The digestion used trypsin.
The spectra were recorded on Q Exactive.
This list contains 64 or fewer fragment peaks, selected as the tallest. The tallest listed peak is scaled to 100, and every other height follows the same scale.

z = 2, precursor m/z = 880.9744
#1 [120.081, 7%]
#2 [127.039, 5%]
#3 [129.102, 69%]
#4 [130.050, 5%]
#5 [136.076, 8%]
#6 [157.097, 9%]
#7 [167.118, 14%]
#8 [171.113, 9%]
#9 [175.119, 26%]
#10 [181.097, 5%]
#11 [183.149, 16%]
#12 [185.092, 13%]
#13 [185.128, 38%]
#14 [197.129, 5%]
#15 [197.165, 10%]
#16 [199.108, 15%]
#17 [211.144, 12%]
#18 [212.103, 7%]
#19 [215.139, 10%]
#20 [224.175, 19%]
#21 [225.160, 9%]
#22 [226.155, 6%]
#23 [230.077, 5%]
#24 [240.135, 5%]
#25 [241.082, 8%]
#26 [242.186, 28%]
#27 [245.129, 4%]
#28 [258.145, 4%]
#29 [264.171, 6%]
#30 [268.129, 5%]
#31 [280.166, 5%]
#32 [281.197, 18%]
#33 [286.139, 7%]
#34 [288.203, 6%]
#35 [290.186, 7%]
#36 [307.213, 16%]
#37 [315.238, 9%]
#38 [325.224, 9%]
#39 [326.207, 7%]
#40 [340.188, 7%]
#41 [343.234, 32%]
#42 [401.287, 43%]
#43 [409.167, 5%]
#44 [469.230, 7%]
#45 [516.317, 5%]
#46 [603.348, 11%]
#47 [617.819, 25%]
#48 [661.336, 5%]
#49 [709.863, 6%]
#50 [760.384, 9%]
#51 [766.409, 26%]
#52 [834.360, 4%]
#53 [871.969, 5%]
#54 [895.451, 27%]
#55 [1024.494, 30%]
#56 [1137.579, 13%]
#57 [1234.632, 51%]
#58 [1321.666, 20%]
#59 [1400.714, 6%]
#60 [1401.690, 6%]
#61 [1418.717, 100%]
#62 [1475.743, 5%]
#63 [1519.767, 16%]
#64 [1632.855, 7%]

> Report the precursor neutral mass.
From (m/z − 1.00728) × 2 we get 1759.934 Da.

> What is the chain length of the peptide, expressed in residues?
Residue count: 15.

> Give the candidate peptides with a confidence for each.
KLTPSPLEEYSDILR 0.99

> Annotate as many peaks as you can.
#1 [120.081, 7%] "?"
#2 [127.039, 5%] "?"
#3 [129.102, 69%] "?"
#4 [130.050, 5%] "?"
#5 [136.076, 8%] "imm(Y)"
#6 [157.097, 9%] "internal PS-CO"
#7 [167.118, 14%] "?"
#8 [171.113, 9%] "internal TP-CO"
#9 [175.119, 26%] "y1"
#10 [181.097, 5%] "internal TP-H2O"
#11 [183.149, 16%] "internal PL-CO"
#12 [185.092, 13%] "internal PS"
#13 [185.128, 38%] "?"
#14 [197.129, 5%] "internal LT-H2O"
#15 [197.165, 10%] "?"
#16 [199.108, 15%] "internal TP"
#17 [211.144, 12%] "internal PL"
#18 [212.103, 7%] "?"
#19 [215.139, 10%] "internal LT"
#20 [224.175, 19%] "b2-H2O"
#21 [225.160, 9%] "b2-NH3"
#22 [226.155, 6%] "?"
#23 [230.077, 5%] "?"
#24 [240.135, 5%] "?"
#25 [241.082, 8%] "?"
#26 [242.186, 28%] "b2"
#27 [245.129, 4%] "?"
#28 [258.145, 4%] "?"
#29 [264.171, 6%] "?"
#30 [268.129, 5%] "internal TPS-H2O"
#31 [280.166, 5%] "?"
#32 [281.197, 18%] "?"
#33 [286.139, 7%] "internal TPS"
#34 [288.203, 6%] "y2"
#35 [290.186, 7%] "?"
#36 [307.213, 16%] "?"
#37 [315.238, 9%] "a3"
#38 [325.224, 9%] "b3-H2O"
#39 [326.207, 7%] "b3-NH3"
#40 [340.188, 7%] "internal PLE"
#41 [343.234, 32%] "b3"
#42 [401.287, 43%] "y3"
#43 [409.167, 5%] "?"
#44 [469.230, 7%] "internal PLEE"
#45 [516.317, 5%] "y4"
#46 [603.348, 11%] "y5"
#47 [617.819, 25%] "y10++"
#48 [661.336, 5%] "y11++"
#49 [709.863, 6%] "y12++"
#50 [760.384, 9%] "y13++"
#51 [766.409, 26%] "y6"
#52 [834.360, 4%] "?"
#53 [871.969, 5%] "precursor-H2O++"
#54 [895.451, 27%] "y7"
#55 [1024.494, 30%] "y8"
#56 [1137.579, 13%] "y9"
#57 [1234.632, 51%] "y10"
#58 [1321.666, 20%] "y11"
#59 [1400.714, 6%] "y12-H2O"
#60 [1401.690, 6%] "y12-NH3"
#61 [1418.717, 100%] "y12"
#62 [1475.743, 5%] "?"
#63 [1519.767, 16%] "y13"
#64 [1632.855, 7%] "y14"